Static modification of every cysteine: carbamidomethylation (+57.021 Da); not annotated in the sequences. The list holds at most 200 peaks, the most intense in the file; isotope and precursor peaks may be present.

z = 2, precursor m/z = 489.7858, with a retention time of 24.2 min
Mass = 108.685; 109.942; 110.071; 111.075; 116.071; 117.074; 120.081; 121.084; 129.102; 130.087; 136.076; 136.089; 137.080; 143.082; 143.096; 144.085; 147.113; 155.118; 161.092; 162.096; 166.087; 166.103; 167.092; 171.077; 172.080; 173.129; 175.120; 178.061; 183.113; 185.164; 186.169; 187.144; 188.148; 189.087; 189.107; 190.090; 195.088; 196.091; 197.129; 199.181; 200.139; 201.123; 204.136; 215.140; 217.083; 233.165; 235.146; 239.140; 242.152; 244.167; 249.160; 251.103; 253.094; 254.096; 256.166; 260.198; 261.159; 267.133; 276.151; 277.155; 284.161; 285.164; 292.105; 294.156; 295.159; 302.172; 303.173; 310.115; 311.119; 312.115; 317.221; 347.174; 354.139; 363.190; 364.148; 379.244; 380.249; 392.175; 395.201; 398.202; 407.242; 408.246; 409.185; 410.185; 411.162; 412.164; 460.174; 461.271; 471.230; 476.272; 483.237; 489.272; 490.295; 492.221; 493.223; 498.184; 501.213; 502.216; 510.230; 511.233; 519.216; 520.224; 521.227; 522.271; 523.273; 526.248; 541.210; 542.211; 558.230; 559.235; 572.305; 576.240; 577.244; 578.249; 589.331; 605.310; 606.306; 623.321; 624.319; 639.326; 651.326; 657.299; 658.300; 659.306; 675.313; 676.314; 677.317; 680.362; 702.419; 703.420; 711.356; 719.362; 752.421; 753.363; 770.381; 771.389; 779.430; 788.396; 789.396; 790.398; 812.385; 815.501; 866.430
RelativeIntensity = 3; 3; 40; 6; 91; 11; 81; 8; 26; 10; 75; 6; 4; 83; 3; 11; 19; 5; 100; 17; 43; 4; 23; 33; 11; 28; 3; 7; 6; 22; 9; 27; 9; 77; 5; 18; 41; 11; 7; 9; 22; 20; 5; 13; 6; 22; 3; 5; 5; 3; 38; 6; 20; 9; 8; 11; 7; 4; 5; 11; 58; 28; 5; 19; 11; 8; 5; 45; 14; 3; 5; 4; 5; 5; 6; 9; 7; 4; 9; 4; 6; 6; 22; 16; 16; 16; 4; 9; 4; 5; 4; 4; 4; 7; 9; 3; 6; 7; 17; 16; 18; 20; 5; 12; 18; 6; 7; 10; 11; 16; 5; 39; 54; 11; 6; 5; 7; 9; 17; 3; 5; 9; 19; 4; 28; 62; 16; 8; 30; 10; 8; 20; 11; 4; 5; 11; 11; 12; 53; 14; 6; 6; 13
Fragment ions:
  129.10 y1-H2O
  130.09 y1-NH3
  136.08 Y immonium
  137.08 Y immonium+i
  147.11 y1
  249.16 a2
  260.20 y2
  277.16 b2
  461.27 y4
  572.31 y5-NH3
  589.33 y5
  702.42 y6
  703.42 y6+i
  815.50 y7
Matches:
1. YLLQSNIK: 0.90
Modified residues: none; Error: +2.5 ppm; Share of listed intensity explained: 11%; Backbone bonds with an ion: 6 of 7; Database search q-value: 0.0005; Precursor neutral mass: 977.557 Da; Order not shown by the fragments: S5-N6

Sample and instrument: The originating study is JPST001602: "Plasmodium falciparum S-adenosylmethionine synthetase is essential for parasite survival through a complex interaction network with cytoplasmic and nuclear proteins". Recorded for this sample: organism: Plasmodium falciparum; strain: NF54; extract: streptavidin pull-down of biotinylated proteins; method: nanoLC-MS/MS Orbitrap Exploris 480 DDA positive mode. enzyme=trypsin. Acquired with HCD fragmentation.